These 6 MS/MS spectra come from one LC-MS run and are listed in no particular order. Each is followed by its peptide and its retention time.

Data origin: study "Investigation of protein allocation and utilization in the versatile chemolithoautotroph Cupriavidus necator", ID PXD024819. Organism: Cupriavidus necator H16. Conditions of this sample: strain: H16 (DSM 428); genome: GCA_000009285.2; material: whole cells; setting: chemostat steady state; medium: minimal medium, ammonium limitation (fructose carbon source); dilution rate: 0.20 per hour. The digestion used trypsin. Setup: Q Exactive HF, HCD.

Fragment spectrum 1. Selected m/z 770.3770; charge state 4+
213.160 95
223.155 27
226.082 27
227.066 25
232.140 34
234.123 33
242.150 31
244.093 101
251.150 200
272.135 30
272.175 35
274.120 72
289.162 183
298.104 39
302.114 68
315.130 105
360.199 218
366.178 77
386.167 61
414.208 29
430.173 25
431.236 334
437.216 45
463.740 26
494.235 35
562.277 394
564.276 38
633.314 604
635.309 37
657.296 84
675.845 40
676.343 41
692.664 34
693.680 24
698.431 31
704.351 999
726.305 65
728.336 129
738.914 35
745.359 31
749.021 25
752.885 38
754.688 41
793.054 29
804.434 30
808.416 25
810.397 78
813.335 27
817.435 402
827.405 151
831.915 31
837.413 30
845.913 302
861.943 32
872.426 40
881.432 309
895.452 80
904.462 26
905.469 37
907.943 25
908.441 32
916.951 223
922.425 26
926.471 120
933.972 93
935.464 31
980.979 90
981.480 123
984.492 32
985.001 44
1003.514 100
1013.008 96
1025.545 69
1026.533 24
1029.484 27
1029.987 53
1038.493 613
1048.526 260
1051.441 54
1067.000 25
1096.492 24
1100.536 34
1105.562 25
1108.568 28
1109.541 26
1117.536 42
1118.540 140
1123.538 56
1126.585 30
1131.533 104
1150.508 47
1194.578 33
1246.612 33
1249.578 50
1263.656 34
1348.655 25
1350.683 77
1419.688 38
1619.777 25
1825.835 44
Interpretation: LHDAGYAVVVTHSPGN[Deamidated]AAAQDWLAAMAAGGR
Reliability: 98%
Not ruled out: n/a
Peak assignments:
* 232.140 = y2
* 289.162 = y3
* 360.199 = y4
* 431.236 = y5
* 562.277 = y6
* 633.314 = y7
* 704.351 = y8
* 817.435 = y9
* 1003.514 = y10
* 1118.540 = y11
* 251.150 = b2
* 366.178 = b3
* 437.216 = b4
* 494.235 = b5
* 657.296 = b6
* 728.336 = b7
* 827.405 = b8
* 414.208 = b8++
* 926.471 = b9
* 463.740 = b9++
* 1025.545 = b10
* 1126.585 = b11
* 1263.656 = b12
* 1350.683 = b13
* 675.845 = b13++
* 752.885 = b15++
* 1619.777 = b16
* 810.397 = b16++
* 845.913 = b17++
* 564.276 = b17+++
* 881.432 = b18++
* 916.951 = b19++
* 980.979 = b20++
* 1038.493 = b21++
* 692.664 = b21+++
* 1131.533 = b22++
* 754.688 = b22+++
* 272.135 = y3-NH3
* 1100.536 = y11-H2O
* 1117.536 = y23-H2O++
* 1348.655 = y28-NH3++
* 872.426 = b18-H2O++
* 907.943 = b19-H2O++
* 1029.484 = b21-H2O++
* 1029.987 = b21-NH3++
* 223.155 = a2
* 244.093 = int. QD
* 274.120 = int. AAM
* 302.114 = int. DW
* 315.130 = int. AQD
* 386.167 = int. AAQD
* 430.173 = int. QDW
* 676.343 = b13++ iso1
* 908.441 = b19-H2O++ iso1
* 981.480 = b20++ iso1
Eluted at 52.3 min

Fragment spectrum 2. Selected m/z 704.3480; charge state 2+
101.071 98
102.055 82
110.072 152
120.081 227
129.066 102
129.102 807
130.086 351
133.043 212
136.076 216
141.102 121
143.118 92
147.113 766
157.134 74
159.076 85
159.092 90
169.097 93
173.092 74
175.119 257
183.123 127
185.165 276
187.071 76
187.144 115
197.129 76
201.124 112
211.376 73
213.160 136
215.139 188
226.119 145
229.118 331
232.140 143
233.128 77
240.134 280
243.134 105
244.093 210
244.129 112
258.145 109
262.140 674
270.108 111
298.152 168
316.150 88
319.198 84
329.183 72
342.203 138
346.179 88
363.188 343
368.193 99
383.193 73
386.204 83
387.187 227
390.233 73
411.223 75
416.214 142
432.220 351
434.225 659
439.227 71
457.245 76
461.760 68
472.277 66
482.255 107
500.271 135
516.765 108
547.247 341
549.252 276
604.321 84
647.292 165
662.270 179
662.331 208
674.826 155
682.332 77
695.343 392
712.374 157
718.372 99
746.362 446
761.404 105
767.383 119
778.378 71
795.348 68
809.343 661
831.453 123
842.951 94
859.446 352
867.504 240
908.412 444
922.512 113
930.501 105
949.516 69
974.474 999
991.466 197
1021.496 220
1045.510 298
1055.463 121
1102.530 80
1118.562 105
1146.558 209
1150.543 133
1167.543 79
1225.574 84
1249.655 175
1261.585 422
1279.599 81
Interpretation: [Delta:H(2)C(2)]-RDWYVIDATDK
Reliability: 85%
Not ruled out: something unlisted (15%)
Peak assignments:
* 147.113 = y1
* 262.140 = y2
* 363.188 = y3
* 434.225 = y4
* 549.252 = y5
* 662.331 = y6
* 761.404 = y7
* 1225.574 = y10
* 183.123 = b1
* 298.152 = b2
* 647.292 = b4
* 746.362 = b5
* 859.446 = b6
* 974.474 = b7
* 1045.510 = b8
* 1146.558 = b9
* 1261.585 = b10
* 129.102 = y1-H2O
* 130.086 = y1-NH3
* 244.129 = y2-H2O
* 416.214 = y4-H2O
* 718.372 = a5
* 831.453 = a6
* 1118.562 = a9
* 695.343 = precursor-H2O++
* 136.076 = immonium Y
* 159.092 = immonium W
Eluted at 44.3 min

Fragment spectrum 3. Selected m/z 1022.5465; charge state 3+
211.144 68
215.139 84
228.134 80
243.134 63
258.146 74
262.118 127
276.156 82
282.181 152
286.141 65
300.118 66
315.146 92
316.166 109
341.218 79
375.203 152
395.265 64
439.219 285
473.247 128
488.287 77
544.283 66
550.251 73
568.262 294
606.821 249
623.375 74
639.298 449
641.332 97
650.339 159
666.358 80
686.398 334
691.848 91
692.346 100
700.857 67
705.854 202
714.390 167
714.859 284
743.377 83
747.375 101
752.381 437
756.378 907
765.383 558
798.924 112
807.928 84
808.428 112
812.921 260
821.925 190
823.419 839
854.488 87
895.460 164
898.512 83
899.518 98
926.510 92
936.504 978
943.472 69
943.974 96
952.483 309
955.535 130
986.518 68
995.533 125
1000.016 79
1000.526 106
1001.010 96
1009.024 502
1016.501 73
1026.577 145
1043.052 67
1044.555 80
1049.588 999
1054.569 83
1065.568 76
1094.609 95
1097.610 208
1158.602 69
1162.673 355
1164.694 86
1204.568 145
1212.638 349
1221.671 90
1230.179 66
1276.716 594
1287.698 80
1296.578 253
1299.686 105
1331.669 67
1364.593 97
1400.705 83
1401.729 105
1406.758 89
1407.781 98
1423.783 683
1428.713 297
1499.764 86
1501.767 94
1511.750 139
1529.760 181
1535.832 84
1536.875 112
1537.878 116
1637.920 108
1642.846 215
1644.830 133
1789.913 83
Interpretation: PAFTLRPATAADSETLFNLILALAEYEK
Reliability: 99%
Not ruled out: n/a
Peak assignments:
* 276.156 = y2
* 439.219 = y3
* 568.262 = y4
* 639.298 = y5
* 752.381 = y6
* 823.419 = y7
* 936.504 = y8
* 1049.588 = y9
* 1162.673 = y10
* 1276.716 = y11
* 1423.783 = y12
* 1536.875 = y13
* 1637.920 = y14
* 316.166 = b3
* 686.398 = b6
* 854.488 = b8
* 955.535 = b9
* 1026.577 = b10
* 1097.610 = b11
* 1212.638 = b12
* 606.821 = b12++
* 650.339 = b13++
* 1428.713 = b14
* 714.859 = b14++
* 1529.760 = b15
* 765.383 = b15++
* 1642.846 = b16
* 821.925 = b16++
* 1789.913 = b17
* 895.460 = b17++
* 952.483 = b18++
* 1009.024 = b19++
* 1065.568 = b20++
* 258.146 = y2-H2O
* 550.251 = y4-H2O
* 1406.758 = y12-NH3
* 641.332 = b13-H2O++
* 705.854 = b14-H2O++
* 1511.750 = b15-H2O
* 756.378 = b15-H2O++
* 812.921 = b16-H2O++
* 943.472 = b18-H2O++
* 943.974 = b18-NH3++
* 1000.016 = b19-H2O++
* 1501.767 = a15
* 215.139 = int. TL
* 228.134 = int. NL
* 262.118 = int. FN
* 341.218 = int. NLI
* 375.203 = int. LFN
* 488.287 = int. LFNL
* 1000.526 = b19-H2O++ iso1
* 1537.878 = y13 iso1
Eluted at 78.7 min

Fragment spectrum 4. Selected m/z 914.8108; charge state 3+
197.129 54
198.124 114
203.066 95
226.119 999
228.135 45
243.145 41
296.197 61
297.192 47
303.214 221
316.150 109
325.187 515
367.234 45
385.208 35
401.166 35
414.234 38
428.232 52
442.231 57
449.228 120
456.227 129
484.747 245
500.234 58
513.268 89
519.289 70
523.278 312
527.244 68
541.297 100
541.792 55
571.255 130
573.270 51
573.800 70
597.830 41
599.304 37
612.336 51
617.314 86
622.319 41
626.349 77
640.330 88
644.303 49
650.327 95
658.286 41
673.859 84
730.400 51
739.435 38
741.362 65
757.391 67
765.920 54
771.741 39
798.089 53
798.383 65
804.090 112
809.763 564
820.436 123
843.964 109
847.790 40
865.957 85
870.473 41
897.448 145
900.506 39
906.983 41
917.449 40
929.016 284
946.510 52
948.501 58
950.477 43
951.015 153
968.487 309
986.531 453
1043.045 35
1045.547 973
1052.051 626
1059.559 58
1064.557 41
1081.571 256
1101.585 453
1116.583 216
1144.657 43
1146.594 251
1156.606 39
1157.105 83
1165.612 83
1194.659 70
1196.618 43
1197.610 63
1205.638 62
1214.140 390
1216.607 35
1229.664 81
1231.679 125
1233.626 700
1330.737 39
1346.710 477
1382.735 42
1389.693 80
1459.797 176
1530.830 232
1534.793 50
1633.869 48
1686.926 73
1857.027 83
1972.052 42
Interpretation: SDIPQVMN[Deamidated]GLGVAIISTPQGLMTDRK
Reliability: 99%
Not ruled out: n/a
Peak assignments:
* 303.214 = y2
* 519.289 = y4
* 650.327 = y5
* 820.436 = y7
* 948.501 = y8
* 1045.547 = y9
* 523.278 = y9++
* 1146.594 = y10
* 573.800 = y10++
* 1233.626 = y11
* 617.314 = y11++
* 1346.710 = y12
* 673.859 = y12++
* 1459.797 = y13
* 730.400 = y13++
* 1530.830 = y14
* 765.920 = y14++
* 1686.926 = y16
* 843.964 = y16++
* 900.506 = y17++
* 1857.027 = y18
* 929.016 = y18++
* 1972.052 = y19
* 986.531 = y19++
* 1052.051 = y20++
* 1101.585 = y21++
* 1165.612 = y22++
* 1214.140 = y23++
* 809.763 = y23+++
* 203.066 = b2
* 316.150 = b3
* 640.330 = b6
* 1216.607 = y11-NH3
* 1043.045 = y20-H2O++
* 1156.606 = y22-H2O++
* 1157.105 = y22-NH3++
* 1205.638 = y23-NH3++
* 622.319 = b6-H2O
* 612.336 = a6
* 198.124 = int. PQ-CO
* 226.119 = int. PQ
* 228.135 = int. QV
* 325.187 = int. PQV
* 456.227 = int. PQVM
* 571.255 = int. PQVMN[Deamidated]
Eluted at 57.8 min

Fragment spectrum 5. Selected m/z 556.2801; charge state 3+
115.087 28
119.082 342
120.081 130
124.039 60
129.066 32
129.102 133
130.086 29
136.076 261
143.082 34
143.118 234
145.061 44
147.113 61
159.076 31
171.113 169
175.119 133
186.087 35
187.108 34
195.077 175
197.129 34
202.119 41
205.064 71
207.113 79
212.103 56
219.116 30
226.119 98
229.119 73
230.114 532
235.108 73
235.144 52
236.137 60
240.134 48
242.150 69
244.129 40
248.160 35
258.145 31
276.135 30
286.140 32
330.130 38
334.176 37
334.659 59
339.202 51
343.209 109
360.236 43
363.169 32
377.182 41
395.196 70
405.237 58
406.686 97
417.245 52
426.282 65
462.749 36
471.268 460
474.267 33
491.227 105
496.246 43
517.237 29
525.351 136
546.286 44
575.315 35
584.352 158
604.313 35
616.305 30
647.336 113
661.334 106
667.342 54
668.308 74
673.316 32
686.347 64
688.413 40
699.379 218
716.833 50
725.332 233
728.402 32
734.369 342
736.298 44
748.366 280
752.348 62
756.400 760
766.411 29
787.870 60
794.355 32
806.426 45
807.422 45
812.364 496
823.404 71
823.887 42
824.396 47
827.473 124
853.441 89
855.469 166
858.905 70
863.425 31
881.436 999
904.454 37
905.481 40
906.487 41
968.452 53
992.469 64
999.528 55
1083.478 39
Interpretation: RSVQIN[Deamidated]GVSGLC[Carbamidomethyl]M[Oxidation]TK
Reliability: 99%
Not ruled out: n/a
Peak assignments:
* 147.113 = y1
* 248.160 = y2
* 395.196 = y3
* 668.308 = y5
* 334.659 = y5++
* 725.332 = y6
* 363.169 = y6++
* 812.364 = y7
* 406.686 = y7++
* 968.452 = y9
* 1083.478 = y10
* 343.209 = b3
* 471.268 = b4
* 236.137 = b4++
* 584.352 = b5
* 699.379 = b6
* 756.400 = b7
* 855.469 = b8
* 999.528 = b10
* 129.102 = y1-H2O
* 130.086 = y1-NH3
* 377.182 = y3-H2O
* 491.227 = y4-CH4SO
* 604.313 = y5-CH4SO
* 661.334 = y6-CH4SO
* 748.366 = y7-CH4SO
* 794.355 = y7-H2O
* 904.454 = y9-CH4SO
* 462.749 = b9-H2O++
* 752.348 = b14-NH3++
* 728.402 = a7
* 827.473 = a8
* 226.119 = int. GVS-H2O
* 240.134 = int. SGL-H2O
* 244.129 = int. GVS
* 258.145 = int. SGL
* 286.140 = int. IN[Deamidated]G
Eluted at 29.3 min

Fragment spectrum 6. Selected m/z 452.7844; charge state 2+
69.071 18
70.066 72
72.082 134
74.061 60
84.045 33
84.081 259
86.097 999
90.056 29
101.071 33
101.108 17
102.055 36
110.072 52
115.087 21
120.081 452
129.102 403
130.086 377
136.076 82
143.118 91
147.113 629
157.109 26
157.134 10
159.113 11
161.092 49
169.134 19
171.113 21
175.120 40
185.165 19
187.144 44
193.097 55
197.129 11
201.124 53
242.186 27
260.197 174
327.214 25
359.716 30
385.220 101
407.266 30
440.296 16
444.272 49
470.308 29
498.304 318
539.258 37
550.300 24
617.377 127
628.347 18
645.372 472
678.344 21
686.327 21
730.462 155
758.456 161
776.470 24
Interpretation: RVEIFLK
Reliability: 90%
Not ruled out: n/a
Peak assignments:
* 147.113 = y1
* 260.197 = y2
* 407.266 = y3
* 385.220 = b3
* 498.304 = b4
* 645.372 = b5
* 758.456 = b6
* 129.102 = y1-H2O
* 130.086 = y1-NH3
* 242.186 = y2-H2O
* 628.347 = b5-NH3
* 470.308 = a4
* 617.377 = a5
* 730.462 = a6
* 444.272 = precursor-NH3++
* 72.082 = immonium V
* 84.045 = immonium E-H2O
* 84.081 = immonium K-NH3
* 86.097 = immonium L/I
* 101.108 = immonium K
* 102.055 = immonium E
* 120.081 = immonium F
Eluted at 31.0 min